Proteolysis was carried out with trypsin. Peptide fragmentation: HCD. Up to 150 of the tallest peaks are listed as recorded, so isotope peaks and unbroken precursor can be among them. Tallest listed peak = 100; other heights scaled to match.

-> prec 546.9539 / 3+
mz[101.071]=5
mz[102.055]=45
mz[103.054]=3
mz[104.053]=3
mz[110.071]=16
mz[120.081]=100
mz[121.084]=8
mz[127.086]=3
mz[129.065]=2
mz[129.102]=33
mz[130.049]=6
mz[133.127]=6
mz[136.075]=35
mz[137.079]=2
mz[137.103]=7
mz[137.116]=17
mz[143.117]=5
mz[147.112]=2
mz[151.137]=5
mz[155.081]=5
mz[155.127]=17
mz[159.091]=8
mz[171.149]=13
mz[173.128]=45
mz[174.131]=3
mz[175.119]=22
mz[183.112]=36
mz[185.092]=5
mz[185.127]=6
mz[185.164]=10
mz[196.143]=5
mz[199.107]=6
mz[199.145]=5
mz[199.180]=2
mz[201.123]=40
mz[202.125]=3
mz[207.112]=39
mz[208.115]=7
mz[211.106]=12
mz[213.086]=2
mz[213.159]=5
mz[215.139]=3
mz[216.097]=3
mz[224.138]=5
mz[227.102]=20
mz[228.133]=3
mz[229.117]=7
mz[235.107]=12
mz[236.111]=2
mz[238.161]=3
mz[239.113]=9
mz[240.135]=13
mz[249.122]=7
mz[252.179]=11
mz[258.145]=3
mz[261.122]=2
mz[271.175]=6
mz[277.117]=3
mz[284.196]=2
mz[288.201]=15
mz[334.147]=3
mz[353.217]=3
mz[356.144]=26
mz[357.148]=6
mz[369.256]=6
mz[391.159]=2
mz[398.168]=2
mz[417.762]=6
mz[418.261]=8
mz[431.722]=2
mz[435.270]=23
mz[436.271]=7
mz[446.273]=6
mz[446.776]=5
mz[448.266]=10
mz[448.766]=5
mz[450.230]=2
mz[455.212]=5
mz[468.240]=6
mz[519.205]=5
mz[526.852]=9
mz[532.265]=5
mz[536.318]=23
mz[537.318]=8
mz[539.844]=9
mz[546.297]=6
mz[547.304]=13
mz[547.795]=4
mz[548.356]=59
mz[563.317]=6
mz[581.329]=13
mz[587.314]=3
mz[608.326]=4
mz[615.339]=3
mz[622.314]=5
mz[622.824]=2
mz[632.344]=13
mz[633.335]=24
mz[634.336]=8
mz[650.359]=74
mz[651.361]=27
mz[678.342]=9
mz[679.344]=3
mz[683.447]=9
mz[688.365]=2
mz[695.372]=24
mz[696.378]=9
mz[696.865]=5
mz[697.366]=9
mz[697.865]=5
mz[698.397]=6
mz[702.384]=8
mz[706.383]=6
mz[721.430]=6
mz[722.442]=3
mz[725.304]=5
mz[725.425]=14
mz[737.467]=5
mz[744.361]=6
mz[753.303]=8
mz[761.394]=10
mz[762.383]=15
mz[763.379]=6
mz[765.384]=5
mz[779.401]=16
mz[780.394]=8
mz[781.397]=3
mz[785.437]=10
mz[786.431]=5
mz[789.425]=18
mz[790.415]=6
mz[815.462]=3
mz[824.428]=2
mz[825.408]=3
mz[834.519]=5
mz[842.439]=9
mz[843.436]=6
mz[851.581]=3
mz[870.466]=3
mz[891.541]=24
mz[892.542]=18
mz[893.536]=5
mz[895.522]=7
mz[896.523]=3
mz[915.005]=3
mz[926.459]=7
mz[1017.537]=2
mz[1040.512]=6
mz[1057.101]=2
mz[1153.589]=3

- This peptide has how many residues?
  13 residues long.

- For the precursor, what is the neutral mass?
  1637.840 Da, i.e. (m/z − 1.00728) × 3.

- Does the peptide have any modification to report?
  No reportable modification.

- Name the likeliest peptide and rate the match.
  - EVEKLNFENTFLR	0.99

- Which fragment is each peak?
  a1: 102.055
imm(F): 120.081
imm(F)+i: 121.084
y1: 175.119
a2: 201.123
a2+i: 202.125
b2-H2O: 211.106
int(NT): 216.097
int(LN): 228.133
b2: 229.117
int(EK-H2O): 240.135
int(TF): 249.122
int(EK): 258.145
y2-NH3: 271.175
int(FE): 277.117
y2: 288.201
int(NFE): 391.159
y3: 435.270
y3+i: 436.271
b4-H2O: 468.240
y4: 536.318
y4+i: 537.318
b5-H2O: 581.329
y5-H2O: 632.344
y5-NH3: 633.335
y5-NH3+i: 634.336
y5: 650.359
y5+i: 651.361
b6-H2O: 695.372
b6-H2O+i: 696.378
y11-H2O²⁺: 696.865
y11-H2O²⁺+i: 697.366
y11-H2O²⁺+2i: 697.865
y6-H2O: 761.394
y6-NH3: 762.383
y6-NH3+i: 763.379
y6: 779.401
b7-H2O: 842.439
b7-H2O+i: 843.436
y8: 1040.512
y9: 1153.589

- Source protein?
  Shugoshin 2 (SGO2, Q562F6), residues 85 to 97.

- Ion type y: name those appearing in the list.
  y1, y2, y3, y4, y5, y6, y8 and y9.

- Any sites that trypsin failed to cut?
  Yes; the enzyme missed 1, after K4.